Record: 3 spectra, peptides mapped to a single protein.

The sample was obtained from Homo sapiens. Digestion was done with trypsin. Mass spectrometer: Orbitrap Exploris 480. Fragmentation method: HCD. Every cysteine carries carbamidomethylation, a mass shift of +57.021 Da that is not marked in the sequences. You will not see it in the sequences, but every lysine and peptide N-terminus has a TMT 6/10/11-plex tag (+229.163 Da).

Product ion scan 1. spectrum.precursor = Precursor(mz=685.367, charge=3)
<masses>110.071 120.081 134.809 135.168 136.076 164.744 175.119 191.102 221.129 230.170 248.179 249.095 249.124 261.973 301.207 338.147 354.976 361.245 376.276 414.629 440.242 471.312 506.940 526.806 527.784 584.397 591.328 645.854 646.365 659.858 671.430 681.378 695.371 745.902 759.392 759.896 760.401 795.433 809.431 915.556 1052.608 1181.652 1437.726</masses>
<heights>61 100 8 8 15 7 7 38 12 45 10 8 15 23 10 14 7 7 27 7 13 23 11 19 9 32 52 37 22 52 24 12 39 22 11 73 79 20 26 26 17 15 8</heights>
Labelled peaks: 191.102 y2 +TA | 301.207 b1 +A | 471.312 b3 +LG | 584.397 b4 +I | 671.430 b5 +S | 915.556 b7 +PF | 1052.608 b8 +H | 526.806 b8^2 | 1181.652 b9 +E | 591.328 b9^2 | 659.858 b10^2 +H | 695.371 b11^2 +A | 759.896 b12^2 +E | 809.431 b13^2 +V | 221.129 internal FT-CO | 249.124 internal FT | 338.147 internal EHA | 110.071 Imm-H | 120.081 Imm-F | 230.170 cleaved tag | 760.401 b12^2 iso1
Putative peptide: ALGISPFHEHAEVVFTA
Posterior probability: 0.99
Alternative assignments: nothing close

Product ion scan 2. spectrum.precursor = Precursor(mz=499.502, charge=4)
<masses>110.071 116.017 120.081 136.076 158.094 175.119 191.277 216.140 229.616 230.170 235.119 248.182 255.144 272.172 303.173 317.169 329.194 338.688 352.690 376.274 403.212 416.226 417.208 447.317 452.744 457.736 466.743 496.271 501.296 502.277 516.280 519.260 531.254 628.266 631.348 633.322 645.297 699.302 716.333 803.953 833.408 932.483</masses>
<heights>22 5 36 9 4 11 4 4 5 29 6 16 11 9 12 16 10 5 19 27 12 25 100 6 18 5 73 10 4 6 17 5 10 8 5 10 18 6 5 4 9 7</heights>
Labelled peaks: 175.119 y1 +R | 272.172 y2 +P | 329.194 y3 +G | 416.226 y4 +S | 531.254 y5 +D | 645.297 y6 +N | 716.333 y7 +A | 496.271 b2 +HE | 317.169 b3^2 +H | 352.690 b4^2 +A | 833.408 b5 +E | 417.208 b5^2 | 932.483 b6 +V | 466.743 b6^2 | 516.280 b7^2 +V | 158.094 y1-NH3 | 255.144 y2-NH3 | 628.266 y6-NH3 | 699.302 y7-NH3 | 457.736 b6-H2O^2 | 110.071 Imm-H | 120.081 Imm-F | 230.170 cleaved tag
Putative peptide: HEHAEVVFTANDSGPR
Posterior probability: 0.99
Alternative assignments: nothing close

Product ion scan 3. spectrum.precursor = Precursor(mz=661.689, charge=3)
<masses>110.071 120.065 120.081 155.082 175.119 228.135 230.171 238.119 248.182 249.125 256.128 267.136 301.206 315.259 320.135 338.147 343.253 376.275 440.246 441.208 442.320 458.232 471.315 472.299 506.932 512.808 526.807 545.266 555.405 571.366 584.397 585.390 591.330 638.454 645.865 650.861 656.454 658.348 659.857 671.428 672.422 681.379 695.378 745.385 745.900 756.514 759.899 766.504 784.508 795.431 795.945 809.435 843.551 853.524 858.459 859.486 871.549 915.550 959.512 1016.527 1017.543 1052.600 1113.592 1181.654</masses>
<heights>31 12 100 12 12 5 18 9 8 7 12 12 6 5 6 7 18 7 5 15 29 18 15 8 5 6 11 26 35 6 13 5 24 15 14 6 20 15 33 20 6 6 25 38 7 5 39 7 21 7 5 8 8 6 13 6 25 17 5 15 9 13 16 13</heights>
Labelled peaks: 120.065 y1 +T | 267.136 y2 +F | 301.206 b1 +A | 471.315 b3 +LG | 584.397 b4 +I | 671.428 b5 +S | 915.550 b7 +PF | 1052.600 b8 +H | 526.807 b8^2 | 1181.654 b9 +E | 591.330 b9^2 | 659.857 b10^2 +H | 695.378 b11^2 +A | 759.899 b12^2 +E | 809.435 b13^2 +V | 249.125 y2-H2O | 650.861 b10-H2O^2 | 320.135 internal EHA-H2O | 338.147 internal EHA | 110.071 Imm-H | 120.081 Imm-F | 230.171 cleaved tag
Putative peptide: ALGISPFHEHAEVVFT
Posterior probability: 0.99
Alternative assignments: nothing close

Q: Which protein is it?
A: Transthyretin (TTR, P02766).

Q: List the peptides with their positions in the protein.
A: ALGISPFHEHAEVVFT (101-116), ALGISPFHEHAEVVFTA (101-117), HEHAEVVFTANDSGPR (108-123).

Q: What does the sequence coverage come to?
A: 16% coverage, from 23 of 147 residues.